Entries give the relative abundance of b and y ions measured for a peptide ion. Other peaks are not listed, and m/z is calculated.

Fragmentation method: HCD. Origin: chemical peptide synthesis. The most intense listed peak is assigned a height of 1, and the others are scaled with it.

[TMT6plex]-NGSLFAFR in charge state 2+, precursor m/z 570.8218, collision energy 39
175.119 | 0.950 <y(1)>
322.187 | 0.080 <y(2)>
344.213 | 0.180 <b(1)>
393.224 | 0.090 <y(3)>
401.235 | 0.110 <b(2)>
488.267 | 0.420 <b(3)>
540.293 | 0.100 <y(4)>
601.351 | 1.000 <b(4)>
653.377 | 0.070 <y(5)>
740.409 | 0.060 <y(6)>
748.419 | 0.840 <b(5)>
797.430 | 0.250 <y(7)>
819.456 | 0.700 <b(6)>

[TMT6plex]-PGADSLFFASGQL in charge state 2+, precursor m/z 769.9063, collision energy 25
132.102 | 0.010 <y(1)>
260.160 | 0.210 <y(2)>
317.182 | 0.130 <y(3)>
404.214 | 0.170 <y(4)>
455.282 | 0.030 <b(3)>
475.251 | 0.120 <y(5)>
570.308 | 0.070 <b(4)>
622.320 | 0.090 <y(6)>
657.341 | 0.070 <b(5)>
917.493 | 1.000 <b(7)>
1064.561 | 0.550 <b(8)>
1135.599 | 0.670 <b(9)>
1222.631 | 0.280 <b(10)>
1279.652 | 0.190 <b(11)>

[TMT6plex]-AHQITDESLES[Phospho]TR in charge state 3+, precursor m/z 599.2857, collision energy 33
175.119 | 0.100 <y(1)>
219.637 | 0.030 <b(2)^2>
276.167 | 0.110 <y(2)>
283.666 | 1.000 <b(3)^2>
301.207 | 0.050 <b(1)>
340.208 | 0.210 <b(4)^2>
390.732 | 0.120 <b(5)^2>
438.266 | 0.400 <b(2)>
443.165 | 0.020 <y(3)>
448.245 | 0.270 <b(6)^2>
508.700 | 0.010 <y(8)^2>
512.767 | 0.140 <b(7)^2>
556.283 | 0.080 <b(8)^2>
566.325 | 0.420 <b(3)>
679.409 | 0.070 <b(4)>
685.292 | 0.030 <y(5)>
772.324 | 0.040 <y(6)>
780.457 | 0.010 <b(5)>
895.484 | 0.020 <b(6)>
901.366 | 0.020 <y(7)>
1016.393 | 0.030 <y(8)>
1117.441 | 0.040 <y(9)>

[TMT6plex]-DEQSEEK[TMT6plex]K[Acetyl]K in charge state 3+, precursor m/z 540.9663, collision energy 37
147.113 | 0.240 <y(1)>
317.218 | 0.420 <y(2)>
337.742 | 0.240 <y(3)^2>
345.197 | 0.120 <b(1)>
402.263 | 0.150 <y(4)^2>
466.784 | 0.080 <y(5)^2>
474.240 | 0.270 <b(2)>
510.300 | 0.140 <y(6)^2>
602.298 | 0.390 <b(3)>
638.851 | 0.340 <y(8)^2>
652.840 | 1.000 <b(7)^2>
674.476 | 0.230 <y(3)>
689.330 | 0.230 <b(4)>
737.893 | 0.390 <b(8)^2>
803.519 | 0.220 <y(4)>
818.373 | 0.200 <b(5)>
932.561 | 0.100 <y(5)>
947.416 | 0.130 <b(6)>